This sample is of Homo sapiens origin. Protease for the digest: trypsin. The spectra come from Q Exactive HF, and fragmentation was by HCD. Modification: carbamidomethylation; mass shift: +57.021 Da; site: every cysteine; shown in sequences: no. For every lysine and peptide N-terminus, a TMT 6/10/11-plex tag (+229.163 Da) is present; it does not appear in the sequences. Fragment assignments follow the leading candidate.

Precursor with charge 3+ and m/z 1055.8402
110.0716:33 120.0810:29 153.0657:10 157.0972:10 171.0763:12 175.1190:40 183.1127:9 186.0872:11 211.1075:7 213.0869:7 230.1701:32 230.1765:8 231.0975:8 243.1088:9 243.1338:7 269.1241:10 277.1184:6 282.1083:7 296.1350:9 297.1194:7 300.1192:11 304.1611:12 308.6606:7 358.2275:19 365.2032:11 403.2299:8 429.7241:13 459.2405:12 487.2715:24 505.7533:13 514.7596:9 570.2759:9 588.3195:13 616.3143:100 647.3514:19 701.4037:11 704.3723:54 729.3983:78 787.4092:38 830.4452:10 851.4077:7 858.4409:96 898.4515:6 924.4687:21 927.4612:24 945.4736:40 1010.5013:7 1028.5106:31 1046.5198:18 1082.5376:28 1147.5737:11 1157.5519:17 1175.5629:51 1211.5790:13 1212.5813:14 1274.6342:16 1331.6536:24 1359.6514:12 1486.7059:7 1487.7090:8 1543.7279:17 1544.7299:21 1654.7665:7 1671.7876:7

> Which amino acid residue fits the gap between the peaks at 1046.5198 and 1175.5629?
A difference of 129.0431 is observed; it matches glutamate (E), residue mass 129.0426.

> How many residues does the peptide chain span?
The peptide is 27 residues long.

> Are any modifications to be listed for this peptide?
Yes, it carries oxidation on M21.

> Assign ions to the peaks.
mz,ion
175.12,y1
304.16,y2
403.23,y3
647.35,y5
704.37,y6
851.41,y7
358.23,b1
487.27,b2
616.31,b3
729.40,b4
858.44,b5
945.47,b6
1046.52,b7
1175.56,b8
1274.63,b9
1331.65,b10
787.41,y7-64
924.47,y8-64
1082.54,y10-64
1211.58,y11-64
1486.71,y14-64
1543.73,y15-64
1671.79,y16-64
927.46,b6-18
1028.51,b7-18
1157.55,b8-18
588.32,a3
701.40,a4
830.45,a5
1147.57,a8
157.10,int(VG)
186.09,int(QG)
213.09,int(TE-18)
231.10,int(TE)
243.11,int(QGG)
243.13,int(EL)
277.12,int(FE)
296.14,int(GTH)
110.07,H immonium
120.08,F immonium
230.17,cleaved tag
1212.58,y11-64 iso1
1487.71,y14-64 iso1
1544.73,y15-64 iso1

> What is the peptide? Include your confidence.
QEELESTEVGVQGGAFEGTHM[Oxidation]GPFVER
How sure: near certain

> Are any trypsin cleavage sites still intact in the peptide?
No.

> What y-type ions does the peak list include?
y1, y2, y3, y5, y6 and y7.

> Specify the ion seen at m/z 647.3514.
Assignment for m/z 647.3514: y5, i.e. the last 5 residues (PFVER), charge 1+.

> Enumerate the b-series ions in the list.
b1, b2, b3, b4, b5, b6, b7, b8, b9 and b10.